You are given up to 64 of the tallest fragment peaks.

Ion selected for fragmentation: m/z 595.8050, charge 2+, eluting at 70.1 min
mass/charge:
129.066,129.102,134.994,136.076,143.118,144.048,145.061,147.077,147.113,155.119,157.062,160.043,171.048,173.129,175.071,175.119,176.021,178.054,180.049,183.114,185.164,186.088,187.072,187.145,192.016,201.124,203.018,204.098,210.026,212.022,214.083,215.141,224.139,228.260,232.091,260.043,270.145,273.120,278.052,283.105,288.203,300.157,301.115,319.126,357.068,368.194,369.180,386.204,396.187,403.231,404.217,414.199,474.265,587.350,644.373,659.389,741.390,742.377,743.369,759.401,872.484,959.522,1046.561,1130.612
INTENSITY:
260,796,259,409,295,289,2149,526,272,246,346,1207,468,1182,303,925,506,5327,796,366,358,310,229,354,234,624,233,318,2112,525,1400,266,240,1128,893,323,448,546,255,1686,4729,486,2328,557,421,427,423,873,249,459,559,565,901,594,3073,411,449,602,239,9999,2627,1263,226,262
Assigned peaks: 175.119 [y1 +R], 288.203 [y2 +L], 403.231 [y3 +D], 474.265 [y4 +A], 587.350 [y5 +L], 644.373 [y6 +G], 759.401 [y7 +N(+0.98)], 872.484 [y8 +I], 959.522 [y9 +S], 1046.561 [y10 +S], 145.061 [b2 +SG], 232.091 [b3 +S], 319.126 [b4 +S], 386.204 [y3-NH3], 741.390 [y7-H2O], 742.377 [y7-NH3], 214.083 [b3-H2O], 301.115 [b4-H2O], 414.199 [b5-H2O], 204.098 [a3], 147.077 [int. SS-CO], 157.062 [int. SS-H2O], 173.129 [int. SI-CO], 175.071 [int. SS], 183.114 [int. SI-H2O], 187.072 [int. AD], 201.124 [int. SI], 300.157 [int. LAD]
Best match: SGSSIN(+0.98)GLADLR (confidence 0.99)
Modifications: deamidation on N6
Bond coverage: 10 of 11
Neutral mass: 1189.595 Da
Order not shown by the fragments: S1-G2

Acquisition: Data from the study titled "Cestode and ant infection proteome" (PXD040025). The sample was taken from Temnothorax nylanderi. The peptides result from digestion with trypsin. For these measurements the instrument was Q Exactive HF and fragmentation was done by HCD.